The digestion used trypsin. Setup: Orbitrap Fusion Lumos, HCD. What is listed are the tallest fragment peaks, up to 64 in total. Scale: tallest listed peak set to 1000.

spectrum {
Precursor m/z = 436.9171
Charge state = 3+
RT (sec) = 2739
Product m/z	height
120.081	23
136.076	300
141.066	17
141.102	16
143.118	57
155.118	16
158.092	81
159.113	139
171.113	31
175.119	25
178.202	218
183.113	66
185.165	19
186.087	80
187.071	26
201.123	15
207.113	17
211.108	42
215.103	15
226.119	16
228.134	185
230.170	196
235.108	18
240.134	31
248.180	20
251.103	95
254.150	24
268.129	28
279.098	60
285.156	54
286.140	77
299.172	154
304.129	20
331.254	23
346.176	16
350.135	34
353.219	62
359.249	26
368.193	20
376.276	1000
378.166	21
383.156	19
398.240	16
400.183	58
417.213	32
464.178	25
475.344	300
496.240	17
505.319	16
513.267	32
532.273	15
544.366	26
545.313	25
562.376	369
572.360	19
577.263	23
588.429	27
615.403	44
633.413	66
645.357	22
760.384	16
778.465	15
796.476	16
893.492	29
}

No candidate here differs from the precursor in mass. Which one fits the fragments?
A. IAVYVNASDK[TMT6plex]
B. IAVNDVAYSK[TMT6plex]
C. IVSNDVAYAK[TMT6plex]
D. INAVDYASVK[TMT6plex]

Candidate D, INAVDYASVK[TMT6plex]. In terms of matched b and y ions, the counts are 2 for A, 4 for B, 1 for C and 9 for D.

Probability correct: 99%
Assigned peaks: 376.276 = y1; 562.376 = y3; 136.076 = Y immonium; 475.344 = y2; 230.170 = tag ion; 228.134 = b2; 299.172 = b3; 251.103 = internal-DY-CO; 158.092 = internal-NA-CO; 186.087 = internal-NA; 286.140 = internal-AVD; 633.413 = y4; 279.098 = internal-DY; 400.183 = internal-NAVD; 143.118 = internal-AV-CO; 285.156 = internal-NAV; 615.403 = y4-H2O; 211.108 = b2-NH3; 350.135 = internal-DYA; 513.267 = b5; 171.113 = internal-AV; 893.492 = y6-H2O; 544.366 = y3-H2O; 359.249 = y1-NH3; 378.166 = internal-VDY; 235.108 = internal-YA; 207.113 = internal-YA-CO; 496.240 = b5-NH3; 796.476 = y5; 398.240 = b4; 778.465 = y5-H2O; 215.103 = internal-VD